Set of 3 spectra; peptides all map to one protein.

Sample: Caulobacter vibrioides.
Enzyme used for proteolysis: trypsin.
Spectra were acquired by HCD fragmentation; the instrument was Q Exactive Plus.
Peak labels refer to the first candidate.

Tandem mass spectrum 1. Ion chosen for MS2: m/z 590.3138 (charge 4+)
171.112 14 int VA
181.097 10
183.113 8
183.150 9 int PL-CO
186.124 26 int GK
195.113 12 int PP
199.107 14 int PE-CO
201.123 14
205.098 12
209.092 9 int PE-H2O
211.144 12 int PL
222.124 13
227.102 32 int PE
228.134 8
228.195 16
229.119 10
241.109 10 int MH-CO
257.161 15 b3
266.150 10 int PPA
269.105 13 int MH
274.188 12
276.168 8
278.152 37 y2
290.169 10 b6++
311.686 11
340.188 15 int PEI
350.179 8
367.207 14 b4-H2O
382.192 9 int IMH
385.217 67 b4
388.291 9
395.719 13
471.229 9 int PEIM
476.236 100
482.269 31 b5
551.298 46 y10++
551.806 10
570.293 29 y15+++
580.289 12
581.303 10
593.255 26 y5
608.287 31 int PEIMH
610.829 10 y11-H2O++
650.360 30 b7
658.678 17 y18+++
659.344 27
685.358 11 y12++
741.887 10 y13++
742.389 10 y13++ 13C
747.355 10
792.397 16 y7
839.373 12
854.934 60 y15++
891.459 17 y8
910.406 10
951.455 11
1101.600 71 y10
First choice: AGKQPPAPEIMHPLVAKGEEMK - 0.99

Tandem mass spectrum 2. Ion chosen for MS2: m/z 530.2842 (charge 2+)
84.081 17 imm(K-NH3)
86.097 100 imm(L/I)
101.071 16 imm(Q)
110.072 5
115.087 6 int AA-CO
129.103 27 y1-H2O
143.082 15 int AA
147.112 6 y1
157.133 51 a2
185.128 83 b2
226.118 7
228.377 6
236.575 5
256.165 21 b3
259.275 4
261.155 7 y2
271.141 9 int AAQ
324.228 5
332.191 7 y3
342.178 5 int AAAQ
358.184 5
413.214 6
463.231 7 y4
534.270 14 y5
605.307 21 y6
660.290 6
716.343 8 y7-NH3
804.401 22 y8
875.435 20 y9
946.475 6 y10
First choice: LAAAQAAMANK - 0.99

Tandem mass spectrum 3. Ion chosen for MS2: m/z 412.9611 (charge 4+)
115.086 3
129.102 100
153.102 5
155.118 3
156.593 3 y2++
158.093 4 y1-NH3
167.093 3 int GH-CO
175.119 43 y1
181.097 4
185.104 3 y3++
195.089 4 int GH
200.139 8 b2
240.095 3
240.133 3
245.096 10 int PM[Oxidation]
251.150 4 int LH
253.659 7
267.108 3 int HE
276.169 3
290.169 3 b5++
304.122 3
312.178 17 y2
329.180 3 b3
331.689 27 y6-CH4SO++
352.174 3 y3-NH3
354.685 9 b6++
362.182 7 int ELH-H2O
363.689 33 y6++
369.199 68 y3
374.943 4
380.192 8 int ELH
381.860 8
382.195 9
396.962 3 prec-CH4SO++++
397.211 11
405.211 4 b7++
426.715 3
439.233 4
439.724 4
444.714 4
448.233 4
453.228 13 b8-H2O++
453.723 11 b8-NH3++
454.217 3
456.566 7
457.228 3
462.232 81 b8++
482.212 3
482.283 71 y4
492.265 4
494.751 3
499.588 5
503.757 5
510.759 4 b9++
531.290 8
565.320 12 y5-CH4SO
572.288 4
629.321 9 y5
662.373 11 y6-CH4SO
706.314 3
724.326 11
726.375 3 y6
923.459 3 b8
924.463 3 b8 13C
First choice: AKELHETNPM[Oxidation]LGHR - 0.99

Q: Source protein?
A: Pyruvate, phosphate dikinase (CCNA_01538, A0A0H3C7L8).

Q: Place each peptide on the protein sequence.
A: AKELHETNPMLGHR (672-685), AGKQPPAPEIMHPLVAKGEEMK (714-735), LAAAQAAMANK (884-894).

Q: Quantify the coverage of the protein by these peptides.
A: They account for 47 of the protein's 896 residues (5%).